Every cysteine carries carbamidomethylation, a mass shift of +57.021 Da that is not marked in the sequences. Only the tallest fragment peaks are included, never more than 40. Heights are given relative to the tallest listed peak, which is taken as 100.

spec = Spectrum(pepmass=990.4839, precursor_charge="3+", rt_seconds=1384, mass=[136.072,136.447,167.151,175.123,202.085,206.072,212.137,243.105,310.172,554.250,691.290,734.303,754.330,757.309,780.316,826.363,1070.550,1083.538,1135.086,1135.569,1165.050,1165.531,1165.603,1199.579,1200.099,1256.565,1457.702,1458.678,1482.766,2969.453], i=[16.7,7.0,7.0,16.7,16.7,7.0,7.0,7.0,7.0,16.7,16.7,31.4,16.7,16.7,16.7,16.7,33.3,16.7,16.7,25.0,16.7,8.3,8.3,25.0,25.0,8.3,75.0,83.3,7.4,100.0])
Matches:
- AGNSELEEHIAIRPTSETVMYPYYAK: fairly high, 90%
Precursor error: +0.7 ppm | Matched intensity: 38% | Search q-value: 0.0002 | Measured neutral mass: 2968.430 Da
Peak annotations: b3 243.105, b6-H2O 554.250, y18++ 1070.550, b20++ 1083.538, y19++ 1135.086, y9 1135.569, b21++ 1165.050, y20++ 1199.579, p 2969.453

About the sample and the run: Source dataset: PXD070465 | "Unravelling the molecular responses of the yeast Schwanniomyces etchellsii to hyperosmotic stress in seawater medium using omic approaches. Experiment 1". The sample: organism: Schwanniomyces etchellsii; strain: CECT 11406; material: yeast cells. The protein sample was treated with trypsin for digestion. Which instrument? TripleTOF 6600+.